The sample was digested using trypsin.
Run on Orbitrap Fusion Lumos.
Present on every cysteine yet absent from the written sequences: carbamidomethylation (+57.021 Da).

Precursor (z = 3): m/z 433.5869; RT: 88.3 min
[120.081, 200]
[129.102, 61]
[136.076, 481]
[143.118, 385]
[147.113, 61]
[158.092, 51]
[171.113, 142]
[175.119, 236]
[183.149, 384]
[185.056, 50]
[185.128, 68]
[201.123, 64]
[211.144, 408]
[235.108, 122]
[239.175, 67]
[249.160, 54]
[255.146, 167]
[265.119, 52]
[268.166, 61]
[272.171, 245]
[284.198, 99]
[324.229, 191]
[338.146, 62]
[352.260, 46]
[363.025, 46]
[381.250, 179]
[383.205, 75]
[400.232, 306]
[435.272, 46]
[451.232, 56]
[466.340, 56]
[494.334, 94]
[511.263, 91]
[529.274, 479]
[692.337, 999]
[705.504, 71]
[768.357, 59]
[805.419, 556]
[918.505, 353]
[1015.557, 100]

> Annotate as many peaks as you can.
* 175.119 = y1+ +R
* 272.171 = y2+ +P
* 400.232 = y3+ +Q
* 529.274 = y4+ +E
* 692.337 = y5+ +Y
* 805.419 = y6+ +I
* 918.505 = y7+ +L
* 1015.557 = y8+ +P
* 171.113 = b2+ +GI
* 284.198 = b3+ +L
* 381.250 = b4+ +P
* 494.334 = b5+ +L
* 158.092 = y1-NH3+
* 255.146 = y2-NH3+
* 383.205 = y3-NH3+
* 511.263 = y4-H2O+
* 143.118 = a2+
* 466.340 = a5+
* 183.149 = int. LP-CO
* 211.144 = int. LP
* 324.229 = int. ILP
* 136.076 = immonium Y

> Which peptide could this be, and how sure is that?
1. GILPLIYEQPR, probability 99%

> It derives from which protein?
Pyruvate kinase (g.17756, A0A1B6F736, Cuerna arida), residues 531 to 541 (not unique: other genes encoding it, 2).

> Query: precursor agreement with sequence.
Taking 433.5871 as the calculated m/z, the error equals -0.4 ppm.